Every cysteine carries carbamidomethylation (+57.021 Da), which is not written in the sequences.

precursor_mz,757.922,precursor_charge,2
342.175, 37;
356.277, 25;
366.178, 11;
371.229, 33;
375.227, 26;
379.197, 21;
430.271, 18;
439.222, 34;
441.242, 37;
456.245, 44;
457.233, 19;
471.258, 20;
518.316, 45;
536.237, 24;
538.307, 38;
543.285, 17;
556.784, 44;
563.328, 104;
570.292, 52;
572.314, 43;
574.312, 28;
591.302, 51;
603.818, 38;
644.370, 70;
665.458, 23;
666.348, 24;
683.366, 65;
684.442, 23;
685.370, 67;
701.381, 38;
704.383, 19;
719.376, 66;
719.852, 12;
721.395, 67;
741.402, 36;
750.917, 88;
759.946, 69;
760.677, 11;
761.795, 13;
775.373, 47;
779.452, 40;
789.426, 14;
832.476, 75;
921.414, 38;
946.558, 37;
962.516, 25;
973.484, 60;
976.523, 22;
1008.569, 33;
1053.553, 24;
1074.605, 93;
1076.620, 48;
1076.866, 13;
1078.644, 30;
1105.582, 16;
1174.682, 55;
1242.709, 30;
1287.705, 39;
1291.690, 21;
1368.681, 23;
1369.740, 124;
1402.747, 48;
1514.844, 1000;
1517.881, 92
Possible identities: {"LNNVEIIKESIDK": "99%"}
Explained intensity: 45% | Backbone bonds with an ion: 8 of 12 | Neutral mass: 1513.829 Da
Matched peaks:
342.175, 37 b3;
356.277, 25 unassigned;
366.178, 11 unassigned;
371.229, 33 unassigned;
375.227, 26 y3;
379.197, 21 unassigned;
430.271, 18 unassigned;
439.222, 34 unassigned;
441.242, 37 b4;
456.245, 44 unassigned;
457.233, 19 unassigned;
471.258, 20 unassigned;
518.316, 45 unassigned;
536.237, 24 unassigned;
538.307, 38 unassigned;
543.285, 17 unassigned;
556.784, 44 unassigned;
563.328, 104 unassigned;
570.292, 52 b5;
572.314, 43 unassigned;
574.312, 28 unassigned;
591.302, 51 y5;
603.818, 38 unassigned;
644.370, 70 y11++;
665.458, 23 unassigned;
666.348, 24 b6-NH3;
683.366, 65 b6;
684.442, 23 unassigned;
685.370, 67 unassigned;
701.381, 38 y12++;
704.383, 19 unassigned;
719.376, 66 unassigned;
719.852, 12 unassigned;
721.395, 67 unassigned;
741.402, 36 unassigned;
750.917, 88 unassigned;
759.946, 69 unassigned;
760.677, 11 unassigned;
761.795, 13 unassigned;
775.373, 47 unassigned;
779.452, 40 unassigned;
789.426, 14 unassigned;
832.476, 75 y7;
921.414, 38 unassigned;
946.558, 37 unassigned;
962.516, 25 unassigned;
973.484, 60 unassigned;
976.523, 22 unassigned;
1008.569, 33 unassigned;
1053.553, 24 unassigned;
1074.605, 93 y9;
1076.620, 48 unassigned;
1076.866, 13 unassigned;
1078.644, 30 unassigned;
1105.582, 16 unassigned;
1174.682, 55 unassigned;
1242.709, 30 unassigned;
1287.705, 39 y11;
1291.690, 21 unassigned;
1368.681, 23 unassigned;
1369.740, 124 unassigned;
1402.747, 48 unassigned;
1514.844, 1000 precursor;
1517.881, 92 unassigned

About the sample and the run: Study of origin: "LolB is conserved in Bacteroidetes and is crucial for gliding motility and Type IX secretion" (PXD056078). The sample analysed here came from Flavobacterium johnsoniae. Protein digestion was performed with trypsin. The measurements were made on timsTOF Pro.